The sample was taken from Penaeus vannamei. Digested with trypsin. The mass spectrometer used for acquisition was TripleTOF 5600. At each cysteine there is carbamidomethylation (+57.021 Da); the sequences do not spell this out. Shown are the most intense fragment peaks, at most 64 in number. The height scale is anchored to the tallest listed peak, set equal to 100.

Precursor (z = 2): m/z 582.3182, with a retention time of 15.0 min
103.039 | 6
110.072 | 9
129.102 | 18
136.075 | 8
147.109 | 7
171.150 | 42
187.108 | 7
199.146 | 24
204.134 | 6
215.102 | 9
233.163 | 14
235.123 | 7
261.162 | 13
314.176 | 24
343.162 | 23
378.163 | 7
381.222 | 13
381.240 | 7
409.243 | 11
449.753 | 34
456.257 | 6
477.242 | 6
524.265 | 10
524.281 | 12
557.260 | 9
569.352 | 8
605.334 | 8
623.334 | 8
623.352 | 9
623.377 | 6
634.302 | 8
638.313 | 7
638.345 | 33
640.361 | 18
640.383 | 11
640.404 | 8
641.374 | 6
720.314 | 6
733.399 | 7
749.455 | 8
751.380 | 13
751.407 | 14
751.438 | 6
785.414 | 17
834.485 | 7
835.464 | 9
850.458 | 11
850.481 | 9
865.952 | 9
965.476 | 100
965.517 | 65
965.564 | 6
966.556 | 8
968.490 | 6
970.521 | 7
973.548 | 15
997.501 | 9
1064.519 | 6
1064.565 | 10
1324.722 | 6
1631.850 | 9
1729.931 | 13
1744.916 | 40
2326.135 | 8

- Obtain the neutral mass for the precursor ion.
  1162.622 Da, which is the difference m/z − 1.00728 multiplied by 2.

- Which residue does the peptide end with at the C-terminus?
  K, that is, lysine.

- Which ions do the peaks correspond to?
  409.24 → y3
524.27 → y4
623.33 → y5
751.41 → y6
850.46 → y7
965.48 → y8
1064.57 → y9
199.15 → b2
314.18 → b3
640.36 → b6
129.10 → y1-H2O
605.33 → y5-H2O
733.40 → y6-H2O
171.15 → a2
378.16 → internal VDY
136.08 → imm Y

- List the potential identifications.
  VVDVQVDYVK
Estimated probability: 99%

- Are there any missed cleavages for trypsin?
  No missed sites.

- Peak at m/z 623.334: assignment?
  m/z 623.334 is assigned as y5, that is, the last 5 residues (VDYVK), charge 1+.

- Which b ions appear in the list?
  b2, b3 and b6.